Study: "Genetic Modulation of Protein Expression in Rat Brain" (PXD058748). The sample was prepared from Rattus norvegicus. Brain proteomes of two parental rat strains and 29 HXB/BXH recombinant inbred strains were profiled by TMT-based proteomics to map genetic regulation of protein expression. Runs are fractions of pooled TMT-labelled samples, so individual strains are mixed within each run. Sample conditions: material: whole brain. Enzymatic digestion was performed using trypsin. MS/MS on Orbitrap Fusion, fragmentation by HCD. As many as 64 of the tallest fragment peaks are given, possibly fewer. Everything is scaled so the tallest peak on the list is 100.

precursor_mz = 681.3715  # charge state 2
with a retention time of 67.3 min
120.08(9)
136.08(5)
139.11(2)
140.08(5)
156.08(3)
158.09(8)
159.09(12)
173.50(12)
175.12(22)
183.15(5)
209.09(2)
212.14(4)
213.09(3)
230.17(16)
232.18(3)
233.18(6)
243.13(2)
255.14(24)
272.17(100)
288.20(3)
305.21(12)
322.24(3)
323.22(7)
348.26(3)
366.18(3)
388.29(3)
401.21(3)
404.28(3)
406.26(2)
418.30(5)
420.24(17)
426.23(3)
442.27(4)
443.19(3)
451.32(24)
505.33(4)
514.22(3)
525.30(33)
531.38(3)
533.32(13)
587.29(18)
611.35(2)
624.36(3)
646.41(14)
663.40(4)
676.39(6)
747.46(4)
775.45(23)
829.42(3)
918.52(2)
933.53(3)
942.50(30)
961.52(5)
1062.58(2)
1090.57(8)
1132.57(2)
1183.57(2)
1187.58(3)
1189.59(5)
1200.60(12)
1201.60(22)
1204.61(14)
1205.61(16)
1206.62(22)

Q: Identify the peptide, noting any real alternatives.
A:
1. [+304.2071]-DLLEWEPR, 0.99

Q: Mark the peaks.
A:
- 158.09: y1-17
- 159.09: imm W
- 175.12: y1
- 243.13: int(LE)
- 255.14: y2-17
- 272.17: y2
- 305.21: tag ion
- 401.21: y3
- 420.24: b1
- 505.33: a2
- 533.32: b2
- 587.29: y4
- 646.41: b3
- 747.46: a4
- 775.45: b4
- 829.42: y6
- 933.53: a5
- 942.50: y7
- 961.52: b5
- 1062.58: a6
- 1090.57: b6

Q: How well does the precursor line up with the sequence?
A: Error in ppm: -2.0 (calculated m/z 681.3729).